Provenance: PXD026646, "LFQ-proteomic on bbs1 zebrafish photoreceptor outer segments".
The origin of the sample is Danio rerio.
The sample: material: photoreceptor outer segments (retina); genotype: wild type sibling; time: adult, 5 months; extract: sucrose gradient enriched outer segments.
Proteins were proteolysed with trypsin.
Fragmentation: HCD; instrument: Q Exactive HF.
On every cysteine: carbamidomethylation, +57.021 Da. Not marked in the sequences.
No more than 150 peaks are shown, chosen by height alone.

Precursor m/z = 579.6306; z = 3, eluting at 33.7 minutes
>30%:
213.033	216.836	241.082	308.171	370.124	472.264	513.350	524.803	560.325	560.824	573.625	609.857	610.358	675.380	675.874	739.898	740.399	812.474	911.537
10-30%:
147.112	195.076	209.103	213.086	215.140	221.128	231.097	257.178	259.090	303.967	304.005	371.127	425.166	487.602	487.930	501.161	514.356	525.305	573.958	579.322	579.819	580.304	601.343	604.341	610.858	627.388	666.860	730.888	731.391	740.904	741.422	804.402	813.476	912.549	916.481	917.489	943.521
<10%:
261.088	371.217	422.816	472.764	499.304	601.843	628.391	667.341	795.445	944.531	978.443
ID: EEEMVAHVANNPIRK (99%)
Chemical formula: C73H121N23O24S; Intensity explained: 65%; Bonds covered: 11 of 14; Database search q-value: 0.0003; Protein match: Phosphodiesterase (pde6c, Q6P4P8); Species: Danio rerio; Precursor neutral mass: 1735.870 Da
Fragment annotation: [(147.112, "y1"), (513.350, "y4"), (257.178, "y4²⁺"), (627.388, "y5"), (741.422, "y6"), (371.217, "y6²⁺"), (812.474, "y7"), (911.537, "y8"), (524.803, "y9²⁺"), (560.325, "y10²⁺"), (609.857, "y11²⁺"), (675.380, "y12²⁺"), (739.898, "y13²⁺"), (259.090, "b2"), (795.445, "y7-NH3"), (601.343, "y11-NH3²⁺"), (666.860, "y12-NH3²⁺"), (730.888, "y13-H2O²⁺"), (241.082, "b2-H2O"), (370.124, "b3-H2O"), (501.161, "b4-H2O"), (978.443, "b9-H2O"), (231.097, "a2"), (573.625, "prec-H2O³⁺"), (209.103, "int. AH"), (261.088, "int. EM"), (308.171, "int. VAH"), (371.127, "b3-H2O iso1"), (514.356, "y4 iso1"), (525.305, "y9²⁺ iso1"), (560.824, "y10²⁺ iso1"), (573.958, "prec-H2O³⁺ iso1"), (601.843, "y11-NH3²⁺ iso1"), (610.358, "y11²⁺ iso1"), (610.858, "y11²⁺ iso2"), (731.391, "y13-H2O²⁺ iso1"), (740.399, "y13²⁺ iso1"), (740.904, "y13²⁺ iso2"), (813.476, "y7 iso1"), (912.549, "y8 iso1")]